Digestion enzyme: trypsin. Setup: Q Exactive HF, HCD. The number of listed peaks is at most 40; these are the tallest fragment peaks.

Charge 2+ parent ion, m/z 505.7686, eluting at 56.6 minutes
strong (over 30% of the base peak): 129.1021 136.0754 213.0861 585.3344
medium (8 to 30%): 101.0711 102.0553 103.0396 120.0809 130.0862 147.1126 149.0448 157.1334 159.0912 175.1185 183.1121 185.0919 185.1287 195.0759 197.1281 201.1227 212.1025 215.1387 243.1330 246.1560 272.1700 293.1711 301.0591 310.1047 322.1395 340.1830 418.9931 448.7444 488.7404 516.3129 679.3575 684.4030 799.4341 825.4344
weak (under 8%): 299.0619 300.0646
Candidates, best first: {"NPDVPELAR": "99%"}
Mods: none
Molecular formula: C43H71N13O15
Monoisotopic mass: 1009.5193 Da
Precursor mass error: +3.3 ppm
Bond coverage: 6 of 8
Ions assigned: E immonium = 102.0553, y1 = 175.1185, b2-17 = 195.0759, b2 = 212.1025, y2 = 246.1560, y5^2 = 293.1711, b3-17 = 310.1047, y8^2 = 448.7444, y5 = 585.3344, y6 = 684.4030, y7 = 799.4341